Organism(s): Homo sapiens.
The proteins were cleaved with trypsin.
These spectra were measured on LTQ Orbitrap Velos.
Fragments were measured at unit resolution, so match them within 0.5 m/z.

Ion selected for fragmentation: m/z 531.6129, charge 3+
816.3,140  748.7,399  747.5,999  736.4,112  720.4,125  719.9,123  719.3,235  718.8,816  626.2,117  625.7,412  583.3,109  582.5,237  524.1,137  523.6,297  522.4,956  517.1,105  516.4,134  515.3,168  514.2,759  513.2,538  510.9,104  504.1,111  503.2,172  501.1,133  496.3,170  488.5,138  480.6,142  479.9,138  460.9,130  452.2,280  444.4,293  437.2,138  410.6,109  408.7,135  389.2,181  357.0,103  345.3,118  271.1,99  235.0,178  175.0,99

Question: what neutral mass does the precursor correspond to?
It comes to 1591.817 Da, via (m/z − 1.00728) × 3.

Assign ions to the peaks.
719.3 (y_6), 816.3 (y_7), 408.7 (y_7++), 514.2 (y_9++), 582.5 (y_10++), 625.7 (y_11++), 718.8 (y_12++), 747.5 (y_13++), 389.2 (b_7++)

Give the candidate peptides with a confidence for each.
  VGWSHPLPQCEIVK (99%)